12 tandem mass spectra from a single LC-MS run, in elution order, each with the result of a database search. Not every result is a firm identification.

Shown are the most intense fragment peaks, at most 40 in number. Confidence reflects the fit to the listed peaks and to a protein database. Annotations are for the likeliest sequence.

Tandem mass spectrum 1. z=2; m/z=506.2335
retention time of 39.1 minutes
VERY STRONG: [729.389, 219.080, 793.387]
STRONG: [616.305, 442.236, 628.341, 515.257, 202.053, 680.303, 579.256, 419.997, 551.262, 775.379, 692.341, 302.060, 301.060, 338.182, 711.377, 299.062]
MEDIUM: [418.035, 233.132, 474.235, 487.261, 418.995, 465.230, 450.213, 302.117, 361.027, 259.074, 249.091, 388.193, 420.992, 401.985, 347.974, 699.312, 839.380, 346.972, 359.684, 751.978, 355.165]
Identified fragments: y4 = 551.262, y5 +E = 680.303, y6 +L = 793.387, b2 +AM(+15.99) = 219.080, y4-CH4SO = 487.261, y5-CH4SO = 616.305, y6-CH4SO = 729.389, y6-H2O = 775.379, y6-H2O++ = 388.193, prec-CH4SO++ = 474.235
Candidate sequences:
1. AM(+15.99)LEQTM(+15.99)R | 0.90
Mass error: -0.1 ppm
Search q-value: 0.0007

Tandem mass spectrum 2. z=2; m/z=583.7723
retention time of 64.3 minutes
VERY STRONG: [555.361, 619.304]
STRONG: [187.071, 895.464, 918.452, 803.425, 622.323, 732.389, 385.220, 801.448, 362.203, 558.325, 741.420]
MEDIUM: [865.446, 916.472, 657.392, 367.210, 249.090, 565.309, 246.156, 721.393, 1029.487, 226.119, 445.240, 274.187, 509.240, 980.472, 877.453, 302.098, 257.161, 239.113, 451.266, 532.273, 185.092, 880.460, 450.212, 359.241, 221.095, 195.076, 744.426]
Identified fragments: y2 +VR = 274.187, y4 +EE = 532.273, y5 +S = 619.304, y6 +L = 732.389, y7 +A = 803.425, y8 +D = 918.452, b2 +M(+15.99)T = 249.090, y2-NH3 = 257.161, y3-H2O = 385.220, b2-CH4SO = 185.092, a2 = 221.095
Candidate sequences:
1. M(+15.99)TDALSEEVR | 0.99
Mass error: +1.3 ppm
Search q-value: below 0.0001

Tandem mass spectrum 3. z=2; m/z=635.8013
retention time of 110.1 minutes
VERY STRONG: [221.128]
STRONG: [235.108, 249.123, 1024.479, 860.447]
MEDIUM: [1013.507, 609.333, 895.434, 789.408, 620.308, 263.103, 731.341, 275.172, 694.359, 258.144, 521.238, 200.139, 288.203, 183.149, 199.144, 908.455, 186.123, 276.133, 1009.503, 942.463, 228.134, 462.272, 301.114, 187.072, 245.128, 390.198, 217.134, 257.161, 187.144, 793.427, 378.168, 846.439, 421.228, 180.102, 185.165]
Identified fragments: b2 +DF = 263.103, a2 = 235.108
Candidate sequences:
1. DFTDVTATWSK | 0.60
Probably mixed in: TFEFQVMDQK, charge 2, m/z 636.80; its peaks: b2 = 249.123, y2 = 275.172, b3 = 378.168, y3 = 390.198, y4 = 521.238, y5 = 620.308, y7 = 895.434, y8 = 1024.479

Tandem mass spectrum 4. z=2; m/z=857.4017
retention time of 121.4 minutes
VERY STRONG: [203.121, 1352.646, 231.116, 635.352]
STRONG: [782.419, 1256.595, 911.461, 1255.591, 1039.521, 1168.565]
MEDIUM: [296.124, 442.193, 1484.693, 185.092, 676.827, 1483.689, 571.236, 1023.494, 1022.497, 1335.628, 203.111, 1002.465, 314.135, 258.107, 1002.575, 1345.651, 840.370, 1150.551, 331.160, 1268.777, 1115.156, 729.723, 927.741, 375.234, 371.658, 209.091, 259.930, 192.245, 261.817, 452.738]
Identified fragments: y3 +TVR = 375.234, y5 +PY = 635.352, y6 +F = 782.419, y7 +E = 911.461, y8 +Q = 1039.521, y9 +E = 1168.565, y10 +S = 1255.591, y11 +P = 1352.646, y11++ = 676.827, y12 +M = 1483.689, b2 +MV = 231.116, y8-NH3 = 1022.497, y9-H2O = 1150.551, y11-NH3 = 1335.628, a2 = 203.121, internal-PS = 185.092, internal-EQ = 258.107, internal-PSE-H2O = 296.124, internal-PSE = 314.135, internal-PSEQ = 442.193, internal-PSEQE = 571.236, y8-NH3 isotope = 1023.494, y10 isotope = 1256.595, y12 isotope = 1484.693
Candidate sequences:
1. MVMPSEQEFPYTVR | 0.99
Mass error: -0.8 ppm
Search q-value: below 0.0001

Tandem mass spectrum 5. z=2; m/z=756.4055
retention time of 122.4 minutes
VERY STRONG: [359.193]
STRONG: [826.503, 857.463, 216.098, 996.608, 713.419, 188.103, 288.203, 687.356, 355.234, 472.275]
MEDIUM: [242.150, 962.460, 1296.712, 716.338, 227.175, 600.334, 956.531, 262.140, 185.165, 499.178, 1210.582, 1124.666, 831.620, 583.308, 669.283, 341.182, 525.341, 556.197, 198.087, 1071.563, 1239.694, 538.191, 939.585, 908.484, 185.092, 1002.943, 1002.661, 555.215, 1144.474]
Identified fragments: y2 +DK = 262.140, y3 +P = 359.193, y4 +I = 472.275, y5 +Q = 600.334, y6 +I = 713.419, y7 +L = 826.503, y8 +I = 939.585, y9 +G = 996.608, y11 +GA = 1124.666, y12 +D = 1239.694, y13 +G = 1296.712, b2 +NT = 216.098, y3-H2O = 341.182, y5-NH3 = 583.308, b2-H2O = 198.087, b6-NH3 = 499.178, b7-H2O = 555.215, b7-NH3 = 556.197, b8-NH3 = 669.283, a2 = 188.103, internal-IL = 227.175, internal-IQ = 242.150, internal-LIQ = 355.234
Candidate sequences:
1. NTGDGAGILIQIPDK | 0.99
Mass error: -1.8 ppm
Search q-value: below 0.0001

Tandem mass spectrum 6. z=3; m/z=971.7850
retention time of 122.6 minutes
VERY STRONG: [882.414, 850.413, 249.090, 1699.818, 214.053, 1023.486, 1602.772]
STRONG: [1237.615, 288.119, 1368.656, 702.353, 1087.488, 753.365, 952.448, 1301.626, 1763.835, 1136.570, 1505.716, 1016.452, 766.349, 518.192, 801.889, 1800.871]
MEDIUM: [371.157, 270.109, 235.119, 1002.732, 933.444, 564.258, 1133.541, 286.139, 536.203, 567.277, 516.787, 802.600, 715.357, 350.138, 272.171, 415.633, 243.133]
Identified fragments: y8 = 766.349, y10 +SY = 1016.452, y11 +A = 1087.488, y13 +TI = 1301.626, y17 = 1763.835, y17++ = 882.414, b2 +TM(+15.99) = 249.090, b3 +T = 350.138, b5 +DA = 536.203, y8-CH4SO = 702.353, y10-CH4SO = 952.448, y11-CH4SO = 1023.486, y12-CH4SO = 1136.570, y13-CH4SO = 1237.615, y14-CH4SO = 1368.656, y15-CH4SO = 1505.716, y16-CH4SO = 1602.772, y17-CH4SO = 1699.818, y17-CH4SO++ = 850.413, y18-CH4SO = 1800.871, b3-CH4SO = 286.139, b5-H2O = 518.192, internal-TDA-H2O = 270.109, internal-TDA = 288.119, internal-PPHMT = 564.258
Candidate sequences:
1. TM(+15.99)TDALGTEITPPHMTIASYGGTGTAM(+15.99)R | 0.90
Mass error: -0.8 ppm
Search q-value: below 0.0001

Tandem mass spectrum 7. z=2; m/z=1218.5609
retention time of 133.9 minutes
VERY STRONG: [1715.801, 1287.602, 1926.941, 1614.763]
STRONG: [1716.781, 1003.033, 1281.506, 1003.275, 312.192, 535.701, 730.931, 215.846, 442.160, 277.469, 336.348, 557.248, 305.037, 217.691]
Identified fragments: y12 = 1287.602, y16 = 1614.763, y17 +T = 1715.801, internal-TPI = 312.192
Candidate sequences:
1. M(+15.99)FDTPITGGNVSFYNETSLGGGR | 0.60

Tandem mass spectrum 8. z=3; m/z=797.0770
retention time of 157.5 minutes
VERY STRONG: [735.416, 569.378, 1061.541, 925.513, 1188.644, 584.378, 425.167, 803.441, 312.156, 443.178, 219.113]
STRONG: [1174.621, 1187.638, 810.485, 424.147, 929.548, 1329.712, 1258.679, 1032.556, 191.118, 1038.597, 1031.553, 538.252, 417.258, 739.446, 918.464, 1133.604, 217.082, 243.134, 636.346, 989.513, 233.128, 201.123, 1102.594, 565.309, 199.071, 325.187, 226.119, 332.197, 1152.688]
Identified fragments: y3 +NRK = 417.258, y7 = 803.441, y8 +D = 918.464, y9 +I = 1031.553, y11 +GV = 1187.638, y12 +A = 1258.679, y13 +A = 1329.712, b2 +ES = 217.082, b2-H2O = 199.071, b3-H2O = 312.156, y9 isotope = 1032.556, y11 isotope = 1188.644
Candidate sequences:
1. ESIASTASEALAAGVIDTVADNRK | 0.90
Mass error: -1.7 ppm
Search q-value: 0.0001
Probably mixed in: GITNLHVPNDIIIDASM(+15.99)PVVVR, charge 3, m/z 797.10; its peaks: y5 = 569.378, b6 = 636.346, b7 = 735.416, y9 = 989.513, b10 = 1061.541, y10 = 1102.594, b11 = 1174.621

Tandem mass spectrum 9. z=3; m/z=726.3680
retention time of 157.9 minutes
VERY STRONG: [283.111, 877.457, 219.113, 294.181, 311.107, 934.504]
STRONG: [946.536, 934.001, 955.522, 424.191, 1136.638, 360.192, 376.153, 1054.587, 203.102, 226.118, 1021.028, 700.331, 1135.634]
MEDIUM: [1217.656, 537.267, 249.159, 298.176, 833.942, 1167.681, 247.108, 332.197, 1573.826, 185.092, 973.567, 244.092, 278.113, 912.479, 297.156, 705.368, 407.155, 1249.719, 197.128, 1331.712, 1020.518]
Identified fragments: y2 +FK = 294.181, y4 +NE = 537.267, y5 +Y = 700.331, y7 +LV = 912.479, y14++ = 833.942, y15++ +S = 877.457, y16++ +L = 934.001, b2 +M(+15.99)Y = 311.107, b3 +L = 424.191, b2-CH4SO = 247.108, b3-CH4SO = 360.192, a2 = 283.111, internal-YNE = 407.155, y16++ isotope = 934.504
Candidate sequences:
1. M(+15.99)YLSGEVDRVVLVYNEFK | 0.90
Mass error: -2.4 ppm
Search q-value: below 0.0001

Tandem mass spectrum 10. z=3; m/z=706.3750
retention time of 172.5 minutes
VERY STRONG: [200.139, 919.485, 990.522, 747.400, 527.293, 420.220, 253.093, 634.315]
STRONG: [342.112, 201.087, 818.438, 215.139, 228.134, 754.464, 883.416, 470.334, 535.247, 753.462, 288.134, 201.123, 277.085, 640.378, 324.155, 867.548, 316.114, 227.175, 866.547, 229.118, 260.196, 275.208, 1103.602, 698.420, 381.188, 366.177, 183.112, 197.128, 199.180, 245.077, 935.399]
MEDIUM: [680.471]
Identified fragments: y4 = 420.220, y5 +D = 535.247, y6 +V = 634.315, y7 +L = 747.400, y8 +A = 818.438, y9 +T = 919.485, y10 +A = 990.522, y11 +I = 1103.602, b2 +NI = 228.134, b9-H2O = 883.416, a2 = 200.139, internal-EEG = 316.114
Candidate sequences:
1. NIEEGGSLTIIATALVDTGSR | 0.90
Mass error: +0.9 ppm
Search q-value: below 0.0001

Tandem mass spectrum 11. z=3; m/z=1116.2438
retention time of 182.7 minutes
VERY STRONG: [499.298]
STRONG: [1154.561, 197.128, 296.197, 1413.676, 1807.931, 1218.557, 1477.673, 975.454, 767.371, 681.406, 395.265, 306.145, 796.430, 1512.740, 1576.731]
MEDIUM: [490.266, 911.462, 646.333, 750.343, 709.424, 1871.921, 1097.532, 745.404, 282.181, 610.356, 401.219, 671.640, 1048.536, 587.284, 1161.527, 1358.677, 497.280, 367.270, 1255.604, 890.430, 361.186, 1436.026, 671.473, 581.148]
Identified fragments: y4 = 499.298, y5 +M(+15.99) = 646.333, y6 +V = 745.404, y8 +DD = 975.454, y9 +W = 1161.527, y10 +G = 1218.557, y13 +GTT = 1477.673, y14 +V = 1576.731, y17 +PVV = 1871.921, b3 +SAF = 306.145, b5 +LA = 490.266, b7 +NY = 767.371, b10 +PAL = 1048.536, y6-CH4SO = 681.406, y7-CH4SO = 796.430, y8-CH4SO = 911.462, y9-CH4SO = 1097.532, y10-CH4SO = 1154.561, y11-CH4SO = 1255.604, y13-CH4SO = 1413.676, y14-CH4SO = 1512.740, y17-CH4SO = 1807.931, b4-H2O = 401.219, b6-NH3 = 587.284, b7-NH3 = 750.343, internal-VP = 197.128, internal-PAL = 282.181, internal-VPV = 296.197, internal-PALI = 395.265
Candidate sequences:
1. SAFLANYPALIASGVPVVVGTTGWDDVM(+15.99)PQVR | 0.90
Mass error: +0.8 ppm
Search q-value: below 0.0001

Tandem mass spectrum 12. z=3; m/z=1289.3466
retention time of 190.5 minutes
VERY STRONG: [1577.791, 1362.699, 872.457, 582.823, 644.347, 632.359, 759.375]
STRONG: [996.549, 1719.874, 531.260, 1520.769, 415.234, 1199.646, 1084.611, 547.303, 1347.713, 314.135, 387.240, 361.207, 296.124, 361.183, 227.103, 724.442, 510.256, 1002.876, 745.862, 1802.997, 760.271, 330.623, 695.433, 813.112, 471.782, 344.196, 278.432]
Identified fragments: y4 = 531.260, y5 +L = 644.347, y6 +D = 759.375, y7 +L = 872.457, y9 +LV = 1084.611, y10 +D = 1199.646, y11 +Y = 1362.699, y13 +SA = 1520.769, y14 +G = 1577.791, y16 +AA = 1719.874, b4 = 415.234, b7 +PLV = 724.442, b10 +ASN = 996.549, a4 = 387.240, internal-PE = 227.103, internal-PES-H2O = 296.124, internal-PES = 314.135, internal-PFV = 344.196
Candidate sequences:
1. APFVPLVASNPAVASVVTPESLAAGSAYDLVLDLQNNR | 0.90
Mass error: -2.1 ppm
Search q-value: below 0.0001

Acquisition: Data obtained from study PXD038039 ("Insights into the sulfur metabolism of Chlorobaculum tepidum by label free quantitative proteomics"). The biological source of the sample is Chlorobaculum tepidum TLS. Sample details: material: whole cell lysate; time: 40 hours post incubation. Protease used: trypsin. The method of fragmentation was HCD.